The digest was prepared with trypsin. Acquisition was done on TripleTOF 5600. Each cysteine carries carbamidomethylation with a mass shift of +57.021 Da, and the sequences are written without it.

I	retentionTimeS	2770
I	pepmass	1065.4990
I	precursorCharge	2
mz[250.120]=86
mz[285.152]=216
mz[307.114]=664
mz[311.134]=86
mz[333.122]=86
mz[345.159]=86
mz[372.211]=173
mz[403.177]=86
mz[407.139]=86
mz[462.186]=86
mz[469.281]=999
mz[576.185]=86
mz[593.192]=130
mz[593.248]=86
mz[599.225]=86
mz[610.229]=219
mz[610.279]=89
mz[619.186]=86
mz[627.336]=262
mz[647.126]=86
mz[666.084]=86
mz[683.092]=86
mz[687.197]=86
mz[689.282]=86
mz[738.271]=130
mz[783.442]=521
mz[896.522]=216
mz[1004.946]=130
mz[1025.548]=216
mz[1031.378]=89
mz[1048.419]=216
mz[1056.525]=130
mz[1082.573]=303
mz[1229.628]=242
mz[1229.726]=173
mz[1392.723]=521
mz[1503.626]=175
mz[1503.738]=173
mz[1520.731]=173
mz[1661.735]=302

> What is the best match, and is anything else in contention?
{"NYM[Oxidation]NAQYFGEIGVGTPPQK": "99%"}

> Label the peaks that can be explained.
a2 250.120, internal M[Oxidation]NA 333.122, b3-H2O 407.139, y4 469.281, b5-NH3 593.192, b5 610.229, y6 627.336, y8 783.442, y9 896.522, y10 1025.548, b8-NH3 1031.378, b8 1048.419, y11 1082.573, y12 1229.628, y13 1392.723, y14-NH3 1503.738, b15 1661.735

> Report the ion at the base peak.
m/z 469.281 is due to y4, that is, the last 4 residues (PPQK), charge 1+.